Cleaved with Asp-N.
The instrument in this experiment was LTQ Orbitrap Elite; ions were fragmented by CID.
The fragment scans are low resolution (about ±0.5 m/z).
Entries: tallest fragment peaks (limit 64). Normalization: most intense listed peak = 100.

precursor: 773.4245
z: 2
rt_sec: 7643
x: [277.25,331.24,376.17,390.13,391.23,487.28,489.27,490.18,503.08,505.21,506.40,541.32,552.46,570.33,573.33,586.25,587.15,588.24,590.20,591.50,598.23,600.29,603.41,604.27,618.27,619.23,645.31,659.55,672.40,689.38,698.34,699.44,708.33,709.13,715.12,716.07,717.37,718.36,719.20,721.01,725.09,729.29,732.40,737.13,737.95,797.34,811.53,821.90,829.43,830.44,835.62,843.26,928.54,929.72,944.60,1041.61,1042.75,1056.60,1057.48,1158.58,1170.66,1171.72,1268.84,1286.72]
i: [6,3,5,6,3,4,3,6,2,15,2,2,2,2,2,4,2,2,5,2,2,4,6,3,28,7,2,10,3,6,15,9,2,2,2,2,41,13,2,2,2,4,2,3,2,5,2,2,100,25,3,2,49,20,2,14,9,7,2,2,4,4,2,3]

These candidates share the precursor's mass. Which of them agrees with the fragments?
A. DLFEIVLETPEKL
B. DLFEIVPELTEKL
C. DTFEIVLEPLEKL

Final answer: B, DLFEIVPELTEKL.

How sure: 99%
Peak labels: y4 at 490.18, y5 at 603.41, y6 at 732.40, y7 at 829.43, y8 at 928.54, y9 at 1041.61, y10 at 1170.66, y11++ at 659.55, b3 at 376.17, b4 at 505.21, b5 at 618.27, b6 at 717.37, b9 at 1056.60, b11 at 1286.72, b4-H2O at 487.28, b5-H2O at 600.29, a6 at 689.38, b4 M+1 at 506.40, y5 M+1 at 604.27, b5 M+1 at 619.23, b6 M+1 at 718.36, y7 M+1 at 830.44, y8 M+1 at 929.72, y9 M+1 at 1042.75, b9 M+1 at 1057.48